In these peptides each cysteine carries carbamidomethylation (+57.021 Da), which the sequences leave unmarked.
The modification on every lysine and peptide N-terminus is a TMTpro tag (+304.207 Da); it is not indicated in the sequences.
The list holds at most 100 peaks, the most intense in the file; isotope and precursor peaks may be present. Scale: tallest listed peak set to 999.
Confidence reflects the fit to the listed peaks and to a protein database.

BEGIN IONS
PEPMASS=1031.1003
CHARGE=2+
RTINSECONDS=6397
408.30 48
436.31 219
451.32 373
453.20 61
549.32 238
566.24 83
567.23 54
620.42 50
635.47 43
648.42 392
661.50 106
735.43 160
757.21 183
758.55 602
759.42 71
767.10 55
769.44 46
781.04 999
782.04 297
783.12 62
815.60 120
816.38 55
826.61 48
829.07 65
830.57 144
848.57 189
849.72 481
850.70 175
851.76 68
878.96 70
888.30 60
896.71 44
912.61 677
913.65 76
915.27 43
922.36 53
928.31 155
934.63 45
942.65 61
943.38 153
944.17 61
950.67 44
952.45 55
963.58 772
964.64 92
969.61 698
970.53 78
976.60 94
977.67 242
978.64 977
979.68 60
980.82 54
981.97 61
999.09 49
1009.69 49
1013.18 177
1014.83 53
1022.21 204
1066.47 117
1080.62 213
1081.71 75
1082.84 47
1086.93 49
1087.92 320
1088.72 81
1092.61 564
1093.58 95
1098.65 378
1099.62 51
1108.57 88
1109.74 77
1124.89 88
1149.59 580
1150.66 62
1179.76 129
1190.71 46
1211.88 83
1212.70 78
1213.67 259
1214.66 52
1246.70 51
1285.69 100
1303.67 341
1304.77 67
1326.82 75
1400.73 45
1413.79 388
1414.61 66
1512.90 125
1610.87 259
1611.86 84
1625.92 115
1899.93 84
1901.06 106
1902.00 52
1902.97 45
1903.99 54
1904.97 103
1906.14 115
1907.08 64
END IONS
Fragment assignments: 451.32 -> y1 +K | 661.50 -> y3 +PI | 758.55 -> y4 +P | 815.60 -> y5 +G | 912.61 -> y6 +P | 969.61 -> y7 +G | 1098.65 -> y8 +E | 1213.67 -> y9 +D | 1326.82 -> y10 +L | 1413.79 -> y11 +S | 1512.90 -> y12 +V | 757.21 -> y12^2 | 1625.92 -> y13 +L | 436.31 -> b1 +M | 549.32 -> b2 +L | 648.42 -> b3 +V | 735.43 -> b4 +S | 848.57 -> b5 +L | 963.58 -> b6 +D | 1092.61 -> b7 +E | 1149.59 -> b8 +G | 1246.70 -> b9 +P | 1303.67 -> b10 +G | 1400.73 -> b11 +P | 1610.87 -> b13 +PI | 1080.62 -> y8-18 | 830.57 -> b5-18 | 1285.69 -> b10-18 | 408.30 -> a1 | 620.42 -> a3 | 1022.21 -> prec-18^2 | 759.42 -> y4 isotope | 913.65 -> y6 isotope | 964.64 -> b6 isotope | 970.53 -> y7 isotope | 1093.58 -> b7 isotope | 1099.62 -> y8 isotope | 1150.66 -> b8 isotope | 1214.66 -> y9 isotope | 1304.77 -> b10 isotope | 1414.61 -> y11 isotope | 1611.86 -> b13 isotope
ID: MLVSLDEGPGPPIK, very strong
Error: +1.1 ppm
Share of listed intensity explained: 57%
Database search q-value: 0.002
Measured neutral mass: 2060.186 Da
Order not fixed by the main ion series: P12-I13

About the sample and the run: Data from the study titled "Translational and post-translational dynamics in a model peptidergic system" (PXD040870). Species: Rattus norvegicus. Protease used: trypsin. Fragment spectra were generated by CID and measured on Orbitrap Fusion Lumos. The fragment scans are low resolution (about ±0.5 m/z).